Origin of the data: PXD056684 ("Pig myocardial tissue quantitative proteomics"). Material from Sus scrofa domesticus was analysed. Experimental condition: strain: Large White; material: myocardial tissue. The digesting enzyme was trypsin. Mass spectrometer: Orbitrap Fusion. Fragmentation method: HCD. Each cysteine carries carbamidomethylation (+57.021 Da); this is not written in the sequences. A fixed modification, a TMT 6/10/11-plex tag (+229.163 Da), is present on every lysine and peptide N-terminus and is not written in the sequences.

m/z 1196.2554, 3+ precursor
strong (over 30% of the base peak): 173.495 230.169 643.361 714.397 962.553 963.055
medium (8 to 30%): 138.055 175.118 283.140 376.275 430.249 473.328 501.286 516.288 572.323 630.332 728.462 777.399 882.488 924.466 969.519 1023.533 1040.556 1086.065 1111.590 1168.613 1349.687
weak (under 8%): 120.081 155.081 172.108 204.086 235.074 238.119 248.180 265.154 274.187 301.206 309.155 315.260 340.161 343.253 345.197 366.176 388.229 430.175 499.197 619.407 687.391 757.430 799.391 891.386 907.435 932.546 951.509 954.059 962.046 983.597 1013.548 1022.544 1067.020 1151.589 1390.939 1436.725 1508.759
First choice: AEAAAAPASAAGP[Oxidation]GQMSFTFASPTQVFFNGANVR
Certainty: tentative
Other candidates: AEAAAAPASAAGPGQM[Oxidation]SFTFASPTQVFFNGANVR (tentative)
Localization is not certain.
Fragment ions (top candidate): 714.397 (b6) | 643.361 (b5) | 230.169 (tag ion) | 572.323 (b4) | 924.466 (y8) | 1111.590 (b11) | 1349.687 (y12) | 1168.613 (b12) | 630.332 (y6) | 1040.556 (b10) | 1023.533 (y9) | 516.288 (y5) | 777.399 (y7) | 501.286 (b3) | 882.488 (b8) | 175.118 (y1) | 430.249 (b2) | 969.519 (b9) | 1436.725 (y13) | 1022.544 (b10-18) | 430.175 (int P[Oxidation]GQM) | 120.081 (imm(F)) | 1151.589 (y10) | 301.206 (b1) | 274.187 (y2) | 951.509 (b9-18) | 388.229 (y3) | 907.435 (y8-17)